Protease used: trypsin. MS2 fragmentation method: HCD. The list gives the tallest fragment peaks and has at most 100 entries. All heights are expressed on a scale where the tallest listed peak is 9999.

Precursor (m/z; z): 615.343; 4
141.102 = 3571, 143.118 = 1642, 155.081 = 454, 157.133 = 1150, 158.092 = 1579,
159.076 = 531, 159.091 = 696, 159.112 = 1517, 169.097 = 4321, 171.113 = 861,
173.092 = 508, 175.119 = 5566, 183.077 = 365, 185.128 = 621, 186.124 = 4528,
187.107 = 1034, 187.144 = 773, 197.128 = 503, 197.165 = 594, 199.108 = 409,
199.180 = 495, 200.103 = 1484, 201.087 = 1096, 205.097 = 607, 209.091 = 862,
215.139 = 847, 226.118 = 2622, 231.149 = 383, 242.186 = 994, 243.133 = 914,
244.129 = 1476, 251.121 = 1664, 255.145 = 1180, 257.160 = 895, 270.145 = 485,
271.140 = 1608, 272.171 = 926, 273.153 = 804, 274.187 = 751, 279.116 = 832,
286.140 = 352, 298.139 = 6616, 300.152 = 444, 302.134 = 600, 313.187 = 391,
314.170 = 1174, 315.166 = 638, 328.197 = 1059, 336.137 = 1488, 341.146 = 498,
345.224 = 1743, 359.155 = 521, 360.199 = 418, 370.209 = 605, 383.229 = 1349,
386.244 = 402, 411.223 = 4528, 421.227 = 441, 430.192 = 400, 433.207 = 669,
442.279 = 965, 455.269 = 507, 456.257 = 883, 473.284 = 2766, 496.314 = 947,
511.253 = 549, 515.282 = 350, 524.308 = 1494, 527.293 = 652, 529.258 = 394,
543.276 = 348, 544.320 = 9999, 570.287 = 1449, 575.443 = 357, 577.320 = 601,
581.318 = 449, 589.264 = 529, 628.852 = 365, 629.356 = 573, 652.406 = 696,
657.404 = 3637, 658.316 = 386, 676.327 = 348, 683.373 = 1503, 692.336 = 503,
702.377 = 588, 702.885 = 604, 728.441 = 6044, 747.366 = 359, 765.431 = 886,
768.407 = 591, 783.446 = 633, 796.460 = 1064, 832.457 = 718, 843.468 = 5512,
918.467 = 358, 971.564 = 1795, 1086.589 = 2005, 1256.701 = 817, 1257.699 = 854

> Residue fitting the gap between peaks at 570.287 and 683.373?
The match is leucine or isoleucine (L/I): gap 113.086, residue mass 113.084.

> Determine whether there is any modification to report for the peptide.
No, none.

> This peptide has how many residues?
23 residues long.

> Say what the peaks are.
internal PA-CO = 141.102, internal GI-CO = 143.118, internal AI-CO = 157.133, y1-NH3 = 158.092, internal PA = 169.097, internal GI = 171.113, internal AE-CO = 173.092, y1 = 175.119, internal AE-H2O = 183.077, internal AI = 185.128, internal GK = 186.124, internal AQ = 200.103, internal AE = 201.087, internal FG = 205.097, internal EL-CO = 215.139, internal LK = 242.186, internal EL = 243.133, internal DK = 244.129, internal MF-CO = 251.121, b3-H2O = 255.145, y2-NH3 = 257.160, internal AQA = 271.140, b3 = 273.153, y2 = 274.187, internal MF = 279.116, internal GID = 286.140, internal PAE = 298.139, internal IAQ = 313.187, internal AEL = 314.170, internal KDA = 315.166, y3-NH3 = 328.197, internal MFG = 336.137, y3 = 345.224, internal DKD = 359.155, b4 = 370.209, internal PAEL = 411.223, internal DKDA = 430.192, internal FGID = 433.207, y4-H2O = 455.269, y4-NH3 = 456.257, y4 = 473.284, internal PAELL = 524.308, y5-NH3 = 527.293, y5 = 544.320, b6 = 570.287, y12 2+ = 628.852, internal PAELLK = 652.406, y6 = 657.404, b7 = 683.373, y7 = 728.441, b8 = 796.460, y8 = 843.468, y9 = 971.564, y10 = 1086.589, y12 = 1256.701, y12 M+1 = 1257.699

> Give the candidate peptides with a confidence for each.
1. SGKPAELLKMFGIDKDAIAQAVR	99%

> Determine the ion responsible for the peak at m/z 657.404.
mz=657.404; ion=y6; description=the last 6 residues (IAQAVR), charge 1+

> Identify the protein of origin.
transketolase (TKT, A0A9L0RPM9), residues 585 to 607.